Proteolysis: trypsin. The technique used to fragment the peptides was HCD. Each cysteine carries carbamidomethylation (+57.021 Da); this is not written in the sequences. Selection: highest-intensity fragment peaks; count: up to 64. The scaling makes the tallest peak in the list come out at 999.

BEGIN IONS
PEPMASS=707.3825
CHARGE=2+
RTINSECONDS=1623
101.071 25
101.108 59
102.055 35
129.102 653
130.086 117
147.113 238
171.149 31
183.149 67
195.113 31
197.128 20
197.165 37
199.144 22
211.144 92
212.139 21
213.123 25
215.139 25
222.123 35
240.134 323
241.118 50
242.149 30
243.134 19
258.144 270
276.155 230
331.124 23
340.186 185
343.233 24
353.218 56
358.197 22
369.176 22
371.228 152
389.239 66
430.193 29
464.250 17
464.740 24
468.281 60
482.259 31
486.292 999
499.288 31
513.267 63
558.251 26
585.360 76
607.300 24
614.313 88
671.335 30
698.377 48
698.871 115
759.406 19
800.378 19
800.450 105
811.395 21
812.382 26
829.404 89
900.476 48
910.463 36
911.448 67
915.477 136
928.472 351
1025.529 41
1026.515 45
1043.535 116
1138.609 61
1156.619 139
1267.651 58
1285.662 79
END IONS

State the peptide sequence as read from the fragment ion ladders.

With m/z 707.3825 and charge 2+, the precursor has a neutral mass of 1412.750 Da.

The y ions, taken from the C-terminus, build up from water plus a proton (19.018):
y1 147.113: +128.095 = K
y2 276.155: +129.042 = E
y3 389.239: +113.084 = L/I
y4 486.292: +97.053 = P
y5 585.360: +99.068 = V
y7 800.450: +215.090 = a gap that fits N + T, or Q + S (order open)
y8 915.477: +115.027 = D
y9 1043.535: +128.058 = Q
y10 1156.619: +113.084 = L/I
y11 1285.662: +129.043 = E
How far from the last y ion to MH+? 128.10 = K

Beginning at a proton (1.007), read the b ions from the N-terminus:
b2 258.144: +257.137 = a gap that fits E + K, or R + T (order open)
b3 371.228: +113.084 = L/I
b4 499.288: +128.060 = Q
b5 614.313: +115.025 = D
b7 829.404: +215.091 = a gap that fits N + T, or Q + S (order open)
b8 928.472: +99.068 = V
b9 1025.529: +97.057 = P
b10 1138.609: +113.080 = L/I
b11 1267.651: +129.042 = E
Remaining mass between the last b ion and MH+ - H2O: 128.10 = K

These singly charged ions give only part of the sequence: KELQD[215.091 Da]VPLEK. Mass does not tell L from I, so L stands for either.

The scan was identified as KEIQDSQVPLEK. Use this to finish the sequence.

SQ accounts for the 215.091 gap (calc. 215.091).
Peptide mass: 1412.751 Da (calculated).

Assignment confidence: near certain
Fragment ions: 147.113: y1; 276.155: y2; 389.239: y3; 486.292: y4; 585.360: y5; 800.450: y7; 915.477: y8; 1043.535: y9; 1156.619: y10; 1285.662: y11; 258.144: b2; 371.228: b3; 499.288: b4; 614.313: b5; 829.404: b7; 928.472: b8; 464.740: b8^2; 1025.529: b9; 513.267: b9^2; 1138.609: b10; 1267.651: b11; 129.102: y1-H2O; 130.086: y1-NH3; 468.281: y4-H2O; 1026.515: y9-NH3; 240.134: b2-H2O; 241.118: b2-NH3; 353.218: b3-H2O; 482.259: b4-NH3; 811.395: b7-H2O; 812.382: b7-NH3; 910.463: b8-H2O; 911.448: b8-NH3; 101.108: a1; 343.233: a3; 900.476: a8; 698.377: precursor-H2O^2; 698.871: precursor-NH3^2; 183.149: internal PL-CO; 197.128: internal VP; 211.144: internal PL; 215.139: internal EI-CO; 242.149: internal IQ; 243.134: internal EI; 331.124: internal QDS; 340.186: internal PLE; 430.193: internal DSQV; 101.071: imm. Q; 102.055: imm. E